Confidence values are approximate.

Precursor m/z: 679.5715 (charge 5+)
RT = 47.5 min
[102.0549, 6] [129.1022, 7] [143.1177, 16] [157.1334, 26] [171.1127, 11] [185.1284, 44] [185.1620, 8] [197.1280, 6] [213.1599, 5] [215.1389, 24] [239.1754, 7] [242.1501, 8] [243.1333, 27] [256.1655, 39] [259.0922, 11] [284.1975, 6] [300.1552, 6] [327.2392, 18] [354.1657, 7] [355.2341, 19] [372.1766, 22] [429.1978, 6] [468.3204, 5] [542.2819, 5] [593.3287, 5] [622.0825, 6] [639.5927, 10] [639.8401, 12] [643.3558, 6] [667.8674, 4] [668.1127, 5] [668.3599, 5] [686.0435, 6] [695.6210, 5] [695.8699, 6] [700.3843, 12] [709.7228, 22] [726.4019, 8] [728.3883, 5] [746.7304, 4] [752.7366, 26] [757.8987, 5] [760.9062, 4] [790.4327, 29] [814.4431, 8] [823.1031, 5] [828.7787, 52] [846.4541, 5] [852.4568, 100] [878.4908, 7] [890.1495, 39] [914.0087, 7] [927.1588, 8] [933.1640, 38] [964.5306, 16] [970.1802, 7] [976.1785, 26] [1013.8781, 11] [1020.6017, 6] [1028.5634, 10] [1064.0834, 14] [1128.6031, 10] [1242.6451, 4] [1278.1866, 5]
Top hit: LAAVLEEIADLEAQTAKLDALRAEAEELKNR, probability 99%
Modified residues: none
Molecular formula: C146H249N41O51
Share of listed intensity explained: 85%
Backbone bonds with an ion: 18 of 30
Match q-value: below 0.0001
Species: Akkermansia muciniphila
Residues the ladder does not order: L1-A2, A20-R31
Peak assignments: 102.0549 -> E immonium; 143.1177 -> internal AV-28; 157.1334 -> a2; 171.1127 -> internal AV; 185.1284 -> b2; 213.1599 -> internal VL; 215.1389 -> internal LE-28; 242.1501 -> internal AAV; 243.1333 -> internal LE; 256.1655 -> b3; 259.0922 -> internal EE; 284.1975 -> internal AVL; 300.1552 -> internal IAD; 327.2392 -> a4; 354.1657 -> internal LEE-18; 355.2341 -> b4; 372.1766 -> internal LEE; 429.1978 -> internal EIAD; 468.3204 -> b5; 643.3558 -> y17^3; 686.0435 -> y18^3; 700.3843 -> y12^2; 709.7228 -> y19^3; 726.4019 -> b7; 752.7366 -> y20^3; 757.8987 -> y13^2; 790.4327 -> y21^3; 814.4431 -> y14^2; 828.7787 -> y22^3; 852.4568 -> y23^3; 878.4908 -> y15^2; 890.1495 -> y24^3; 914.0087 -> y16^2; 933.1640 -> y25^3; 964.5306 -> y17^2; 976.1785 -> y26^3; 1013.8781 -> y27^3; 1028.5634 -> y18^2; 1064.0834 -> y19^2; 1128.6031 -> y20^2; 1242.6451 -> y22^2; 1278.1866 -> y23^2

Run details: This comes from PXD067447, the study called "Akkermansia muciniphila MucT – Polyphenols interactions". Sample from Akkermansia muciniphila ATCC BAA-835. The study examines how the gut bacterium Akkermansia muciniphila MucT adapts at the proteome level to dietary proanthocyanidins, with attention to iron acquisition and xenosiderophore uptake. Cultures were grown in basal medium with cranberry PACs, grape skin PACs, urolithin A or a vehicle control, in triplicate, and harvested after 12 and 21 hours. Sample details: strain: MucT (ATCC BAA-835); material: cells; medium: basal medium; treatment: vehicle control; time: 21 h. The proteins underwent trypsin digestion. Data were collected with HCD fragmentation on Orbitrap Exploris 480.